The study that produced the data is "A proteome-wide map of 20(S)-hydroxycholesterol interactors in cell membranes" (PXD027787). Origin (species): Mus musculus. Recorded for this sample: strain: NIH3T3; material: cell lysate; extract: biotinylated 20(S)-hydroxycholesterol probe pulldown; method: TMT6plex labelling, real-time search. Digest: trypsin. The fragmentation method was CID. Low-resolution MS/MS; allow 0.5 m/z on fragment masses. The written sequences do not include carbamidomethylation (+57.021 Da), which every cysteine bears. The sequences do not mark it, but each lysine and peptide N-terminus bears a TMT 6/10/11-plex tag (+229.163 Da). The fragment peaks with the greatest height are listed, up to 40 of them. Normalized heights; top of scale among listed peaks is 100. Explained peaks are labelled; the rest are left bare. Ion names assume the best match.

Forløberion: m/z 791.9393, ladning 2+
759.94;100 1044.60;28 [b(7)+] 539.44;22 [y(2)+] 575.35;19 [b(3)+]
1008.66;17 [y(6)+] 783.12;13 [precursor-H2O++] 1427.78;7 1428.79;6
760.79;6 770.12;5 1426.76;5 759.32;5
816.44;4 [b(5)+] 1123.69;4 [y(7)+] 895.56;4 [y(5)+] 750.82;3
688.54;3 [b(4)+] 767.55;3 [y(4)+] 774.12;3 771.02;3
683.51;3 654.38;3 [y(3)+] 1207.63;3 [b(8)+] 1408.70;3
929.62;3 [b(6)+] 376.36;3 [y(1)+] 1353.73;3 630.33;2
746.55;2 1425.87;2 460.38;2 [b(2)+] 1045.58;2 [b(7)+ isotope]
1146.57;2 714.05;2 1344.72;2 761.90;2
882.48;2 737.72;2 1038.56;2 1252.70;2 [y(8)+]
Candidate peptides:
1) TEDIQLDYK, very strong
Mods: only the fixed ones | Formula: C65[13C]8H117N13[15N]2O23 | Error: -1.0 ppm | Cleavages seen: 8 of 8 | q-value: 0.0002 | Protein: Matrix remodeling-associated protein 8 (Mxra8, Q9DBV4) | Protein positions: 402-410 | Measured neutral mass: 1581.864 Da | Stretches of unproven order: none